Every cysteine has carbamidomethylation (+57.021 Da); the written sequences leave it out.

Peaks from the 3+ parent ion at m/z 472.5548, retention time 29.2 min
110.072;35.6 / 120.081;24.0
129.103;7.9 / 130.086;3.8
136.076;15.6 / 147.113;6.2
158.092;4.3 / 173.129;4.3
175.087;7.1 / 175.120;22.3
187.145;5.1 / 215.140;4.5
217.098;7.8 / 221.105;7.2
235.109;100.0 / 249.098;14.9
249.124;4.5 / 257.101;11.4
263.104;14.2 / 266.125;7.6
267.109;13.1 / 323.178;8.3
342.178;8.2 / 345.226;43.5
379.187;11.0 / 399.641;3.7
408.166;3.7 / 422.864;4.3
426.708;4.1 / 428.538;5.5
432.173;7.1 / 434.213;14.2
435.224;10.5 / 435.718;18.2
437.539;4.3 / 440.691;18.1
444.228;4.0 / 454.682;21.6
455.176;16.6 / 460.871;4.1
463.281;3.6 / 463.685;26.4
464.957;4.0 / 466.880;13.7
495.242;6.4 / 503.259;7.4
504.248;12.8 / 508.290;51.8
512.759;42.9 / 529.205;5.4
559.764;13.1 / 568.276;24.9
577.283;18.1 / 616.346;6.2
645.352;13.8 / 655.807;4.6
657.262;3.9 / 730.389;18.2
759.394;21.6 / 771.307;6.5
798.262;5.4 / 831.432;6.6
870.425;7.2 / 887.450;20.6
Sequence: DFEHQNHYGIR
ID confidence: 99%
Other contenders: none
Monoisotopic mass: 1414.6378 Da
Explained intensity: 66%
Bonds covered: 9 of 10
Precursor neutral mass: 1414.643 Da
Order taken from the database: G9-I10
Peak annotations:
* 175.12 = y1
* 345.23 = y3
* 508.29 = y4
* 645.35 = y5
* 323.18 = y5++
* 759.39 = y6
* 887.45 = y7
* 444.23 = y7++
* 512.76 = y8++
* 577.28 = y9++
* 434.21 = y10+++
* 263.10 = b2
* 529.21 = b4
* 657.26 = b5
* 771.31 = b6
* 158.09 = y1-NH3
* 870.43 = y7-NH3
* 435.72 = y7-NH3++
* 504.25 = y8-NH3++
* 568.28 = y9-H2O++
* 235.11 = a2
* 466.88 = parent-NH3+++
* 249.10 = internal-EH-H2O
* 266.13 = internal-HQ
* 267.11 = internal-EH
* 110.07 = immonium H
* 120.08 = immonium F
* 136.08 = immonium Y

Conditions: The sample analysed here came from Homo sapiens. Fragmentation was done with HCD.